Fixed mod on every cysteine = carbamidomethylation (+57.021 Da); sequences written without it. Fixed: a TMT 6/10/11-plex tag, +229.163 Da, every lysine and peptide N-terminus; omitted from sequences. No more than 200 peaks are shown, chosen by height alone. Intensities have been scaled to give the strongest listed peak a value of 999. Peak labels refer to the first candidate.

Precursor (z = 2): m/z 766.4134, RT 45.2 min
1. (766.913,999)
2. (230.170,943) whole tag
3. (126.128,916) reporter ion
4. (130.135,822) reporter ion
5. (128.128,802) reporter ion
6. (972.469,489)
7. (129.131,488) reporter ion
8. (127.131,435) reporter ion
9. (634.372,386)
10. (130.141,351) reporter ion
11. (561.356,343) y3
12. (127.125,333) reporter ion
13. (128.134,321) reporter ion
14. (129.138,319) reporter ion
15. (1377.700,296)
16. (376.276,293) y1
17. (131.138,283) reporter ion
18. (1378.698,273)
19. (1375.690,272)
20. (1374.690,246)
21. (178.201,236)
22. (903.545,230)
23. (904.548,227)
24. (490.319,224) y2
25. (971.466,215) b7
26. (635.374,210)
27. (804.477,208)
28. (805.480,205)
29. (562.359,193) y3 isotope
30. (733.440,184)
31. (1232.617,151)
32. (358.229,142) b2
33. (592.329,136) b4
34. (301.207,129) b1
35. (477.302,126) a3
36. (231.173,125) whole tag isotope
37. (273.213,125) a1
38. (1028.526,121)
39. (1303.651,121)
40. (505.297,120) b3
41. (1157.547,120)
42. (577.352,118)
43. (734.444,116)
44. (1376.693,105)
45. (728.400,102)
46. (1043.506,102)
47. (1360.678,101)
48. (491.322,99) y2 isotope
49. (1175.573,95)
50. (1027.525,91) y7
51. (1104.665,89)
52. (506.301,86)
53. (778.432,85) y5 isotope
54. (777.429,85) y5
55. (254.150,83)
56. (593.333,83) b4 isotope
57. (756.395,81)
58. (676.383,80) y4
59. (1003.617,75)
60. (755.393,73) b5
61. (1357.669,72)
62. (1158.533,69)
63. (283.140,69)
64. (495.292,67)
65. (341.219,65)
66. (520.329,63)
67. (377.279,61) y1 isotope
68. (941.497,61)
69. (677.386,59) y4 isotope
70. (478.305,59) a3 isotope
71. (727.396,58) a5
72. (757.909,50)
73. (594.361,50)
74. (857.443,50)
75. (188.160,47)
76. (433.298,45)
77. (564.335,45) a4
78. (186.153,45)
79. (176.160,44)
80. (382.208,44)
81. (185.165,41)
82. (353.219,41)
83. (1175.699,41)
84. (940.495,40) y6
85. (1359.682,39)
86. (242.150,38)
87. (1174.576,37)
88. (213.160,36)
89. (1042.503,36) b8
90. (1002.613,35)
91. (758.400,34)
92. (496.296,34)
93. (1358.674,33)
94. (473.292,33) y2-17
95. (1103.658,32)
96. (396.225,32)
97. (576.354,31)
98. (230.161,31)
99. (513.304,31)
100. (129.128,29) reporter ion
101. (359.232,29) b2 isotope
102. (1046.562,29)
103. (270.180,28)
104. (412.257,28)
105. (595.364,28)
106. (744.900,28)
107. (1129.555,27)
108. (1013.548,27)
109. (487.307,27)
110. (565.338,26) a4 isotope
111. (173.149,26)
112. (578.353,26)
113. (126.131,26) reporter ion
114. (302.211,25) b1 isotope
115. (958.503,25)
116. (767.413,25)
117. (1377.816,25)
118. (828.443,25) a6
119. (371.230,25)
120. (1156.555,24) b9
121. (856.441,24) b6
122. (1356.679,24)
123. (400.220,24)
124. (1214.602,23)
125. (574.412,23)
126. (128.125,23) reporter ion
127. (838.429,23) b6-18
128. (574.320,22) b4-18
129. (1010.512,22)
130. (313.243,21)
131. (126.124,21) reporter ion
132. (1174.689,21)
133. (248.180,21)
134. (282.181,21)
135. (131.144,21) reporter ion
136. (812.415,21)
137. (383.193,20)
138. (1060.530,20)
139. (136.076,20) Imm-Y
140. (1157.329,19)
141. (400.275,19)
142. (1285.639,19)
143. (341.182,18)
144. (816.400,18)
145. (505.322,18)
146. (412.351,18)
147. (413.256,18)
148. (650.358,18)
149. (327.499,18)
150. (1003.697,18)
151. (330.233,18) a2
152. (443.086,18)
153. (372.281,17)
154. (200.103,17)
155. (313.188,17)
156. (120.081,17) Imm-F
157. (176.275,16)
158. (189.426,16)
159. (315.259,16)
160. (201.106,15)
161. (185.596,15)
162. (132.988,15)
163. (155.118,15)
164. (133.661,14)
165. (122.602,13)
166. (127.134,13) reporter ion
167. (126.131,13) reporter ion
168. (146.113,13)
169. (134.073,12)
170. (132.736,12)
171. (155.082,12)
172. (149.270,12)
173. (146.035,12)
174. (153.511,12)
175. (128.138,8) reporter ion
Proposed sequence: AGFSYTDANK - very high
Elemental formula: C63[13C]8H108N14[15N]2O21 | Cleavages seen: 9 of 9 | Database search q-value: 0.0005 | Taxon: Mus musculus | Precursor neutral mass: 1530.812 Da

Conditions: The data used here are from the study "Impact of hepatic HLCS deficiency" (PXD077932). Sample species: Mus musculus. The sample: run type: fraction series; material: liver; genotype: Hlcs floxed; time: 24 h fasted; tmt mix: eGFP-injected control and iCre-injected Hlcs liver knockout; fraction: 5. Proteolysis was carried out with trypsin. Spectra from Orbitrap Fusion Lumos, fragmentation method HCD.